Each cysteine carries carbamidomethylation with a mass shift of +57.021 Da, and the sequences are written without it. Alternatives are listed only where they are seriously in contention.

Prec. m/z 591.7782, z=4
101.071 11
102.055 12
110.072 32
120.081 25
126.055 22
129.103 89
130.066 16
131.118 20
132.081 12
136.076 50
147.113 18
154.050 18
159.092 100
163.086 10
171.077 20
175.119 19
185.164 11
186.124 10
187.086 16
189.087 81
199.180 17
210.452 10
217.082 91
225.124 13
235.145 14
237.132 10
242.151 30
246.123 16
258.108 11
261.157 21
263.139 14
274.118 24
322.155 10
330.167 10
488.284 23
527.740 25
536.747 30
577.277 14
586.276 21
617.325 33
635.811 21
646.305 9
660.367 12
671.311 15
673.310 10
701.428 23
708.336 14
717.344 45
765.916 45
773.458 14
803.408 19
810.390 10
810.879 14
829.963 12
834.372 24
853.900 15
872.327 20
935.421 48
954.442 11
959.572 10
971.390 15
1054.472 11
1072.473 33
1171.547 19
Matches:
- SELQEASWYVVHTYSGHENK | 0.99
Mods: none
Monoisotopic mass: 2363.0818 Da
Share of listed intensity explained: 66%
Bond coverage: 13 of 19
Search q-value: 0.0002
Protein match: Transcription termination/antitermination protein NusG (nusG, Q18CE6)
Location: 2-21
Labelled peaks:
immonium Q 101.071
immonium E 102.055
immonium H 110.072
y1-H2O 129.103
immonium Y 136.076
y1 147.113
immonium W 159.092
y3-NH3^2 187.086
a2 189.087
b2 217.082
internal YV-CO 235.145
internal LQ 242.151
internal SW-CO 246.123
internal QE 258.108
y2 261.157
internal YV 263.139
internal SW 274.118
b3 330.167
y9-H2O^2 527.740
y9^2 536.747
y10-H2O^2 577.277
y10^2 586.276
y11^2 635.811
y6 671.311
y12-H2O^2 708.336
y12^2 717.344
y13^2 810.390
y7 834.372
y14^2 853.900
y8 935.421
y9-H2O 1054.472
y9 1072.473
y10 1171.547

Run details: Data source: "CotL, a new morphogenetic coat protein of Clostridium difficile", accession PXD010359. Species sampled: Clostridioides difficile 630. The sample: strain: 630; material: spores; extract: total spore proteins, urea 8 M. Digestion protease: trypsin. The spectra come from Q Exactive HF, and fragmentation was by HCD.